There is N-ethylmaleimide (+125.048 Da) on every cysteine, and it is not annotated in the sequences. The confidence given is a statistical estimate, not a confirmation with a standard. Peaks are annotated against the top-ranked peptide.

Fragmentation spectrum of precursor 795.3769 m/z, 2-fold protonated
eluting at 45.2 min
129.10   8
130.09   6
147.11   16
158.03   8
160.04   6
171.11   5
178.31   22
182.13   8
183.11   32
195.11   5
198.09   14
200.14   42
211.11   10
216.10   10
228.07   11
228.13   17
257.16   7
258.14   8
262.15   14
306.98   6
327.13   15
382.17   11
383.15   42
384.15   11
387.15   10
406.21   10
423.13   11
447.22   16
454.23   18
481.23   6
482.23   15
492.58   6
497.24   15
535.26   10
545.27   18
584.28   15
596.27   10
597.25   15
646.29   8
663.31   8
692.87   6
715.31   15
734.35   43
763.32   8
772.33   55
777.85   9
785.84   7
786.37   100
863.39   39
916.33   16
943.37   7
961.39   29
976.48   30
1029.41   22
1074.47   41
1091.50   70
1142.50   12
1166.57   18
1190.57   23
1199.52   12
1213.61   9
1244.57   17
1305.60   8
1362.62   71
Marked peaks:
147.11,y1
406.21,y3
535.26,y4
663.31,y5
734.35,y6
863.39,y7
976.48,y8
1091.50,y9
1190.57,y10
1305.60,y11
1362.62,y12
228.13,b2
129.10,y1-H2O
130.09,y1-NH3
258.14,y2-NH3
646.29,y5-NH3
1074.47,y9-NH3
211.11,b2-NH3
382.17,b4-H2O
383.15,b4-NH3
481.23,b5-H2O
482.23,b5-NH3
596.27,b6-H2O
597.25,b6-NH3
200.14,a2
257.16,a3
786.37,precursor-H2O++
387.15,internal-GDVD
Hits:
  QVGDVDLEAQEMQK (0.99)
Molecular formula: C65H108N18O26S | Matched intensity: 57% | Backbone bonds with an ion: 11 of 13 | Observed mass: 1588.739 Da

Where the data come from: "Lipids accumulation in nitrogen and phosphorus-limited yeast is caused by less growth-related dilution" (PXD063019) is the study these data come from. Species listed for the study: Yarrowia lipolytica and Rhodotorula toruloides. Sample conditions: strain: IFO0880; material: cells; method: label-free data-dependent acquisition, Orbitrap Fusion Lumos. Proteins were proteolysed with trypsin. Fragmented by HCD.